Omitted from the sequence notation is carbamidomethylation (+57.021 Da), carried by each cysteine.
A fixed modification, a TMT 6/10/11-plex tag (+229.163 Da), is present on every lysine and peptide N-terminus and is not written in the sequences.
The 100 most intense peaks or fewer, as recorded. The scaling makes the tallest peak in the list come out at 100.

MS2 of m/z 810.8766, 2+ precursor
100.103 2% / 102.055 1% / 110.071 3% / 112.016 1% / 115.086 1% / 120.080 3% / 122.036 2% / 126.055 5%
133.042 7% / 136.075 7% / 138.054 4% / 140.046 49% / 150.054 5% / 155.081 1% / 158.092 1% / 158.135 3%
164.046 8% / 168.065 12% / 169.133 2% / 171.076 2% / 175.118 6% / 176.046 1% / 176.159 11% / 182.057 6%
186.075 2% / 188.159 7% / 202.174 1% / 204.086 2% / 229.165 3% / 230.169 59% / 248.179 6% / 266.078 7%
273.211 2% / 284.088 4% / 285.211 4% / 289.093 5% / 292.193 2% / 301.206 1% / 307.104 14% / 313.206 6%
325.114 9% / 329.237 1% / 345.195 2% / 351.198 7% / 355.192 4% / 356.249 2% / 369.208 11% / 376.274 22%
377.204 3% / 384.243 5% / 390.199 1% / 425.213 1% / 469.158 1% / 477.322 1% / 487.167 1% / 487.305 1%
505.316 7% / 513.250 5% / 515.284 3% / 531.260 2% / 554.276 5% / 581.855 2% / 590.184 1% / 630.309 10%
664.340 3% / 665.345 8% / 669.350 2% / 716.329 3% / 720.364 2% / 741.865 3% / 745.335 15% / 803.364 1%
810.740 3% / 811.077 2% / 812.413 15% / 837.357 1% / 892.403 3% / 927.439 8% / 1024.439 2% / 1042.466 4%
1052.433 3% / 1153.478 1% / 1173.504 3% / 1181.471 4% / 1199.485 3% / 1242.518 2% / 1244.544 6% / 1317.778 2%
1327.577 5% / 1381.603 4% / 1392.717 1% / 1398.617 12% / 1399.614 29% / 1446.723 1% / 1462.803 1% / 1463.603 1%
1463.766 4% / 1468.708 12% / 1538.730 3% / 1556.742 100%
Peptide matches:
1. M(+15.99)AMDDFCEK (90%)
Modifications: oxidation on M1 | Chemical formula: C62[13C]8H111N13[15N]2O22S3 | Monoisotopic mass: 1619.7399 Da | Backbone bonds with an ion: 7 of 8 | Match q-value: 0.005 | Neutral mass: 1619.739 Da | Residues whose order the peaks leave open: D5-F6
What each peak is: 230.169 = cleaved tag, 376.274 = y1, 745.335 = b5-CH4SO, 630.309 = b4-CH4SO, 927.439 = y5, 665.345 = y3, 505.316 = y2, 133.042 = immonium C(cam), 1244.544 = y8, 384.243 = b2-CH4SO, 1042.466 = y6, 1181.471 = b8-CH4SO, 377.204 = b1, 1173.504 = y7, 1052.433 = b7-CH4SO, 515.284 = b3-CH4SO, 892.403 = b6-CH4SO, 120.080 = immonium F, 102.055 = immonium E, 487.305 = y2-H2O

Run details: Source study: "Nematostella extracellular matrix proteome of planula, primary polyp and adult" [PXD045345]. Organism of origin: Nematostella vectensis. Recorded for this sample: material: decellularized mesoglea (extracellular matrix). Digestion: trypsin. Mass spectrometer: Q Exactive.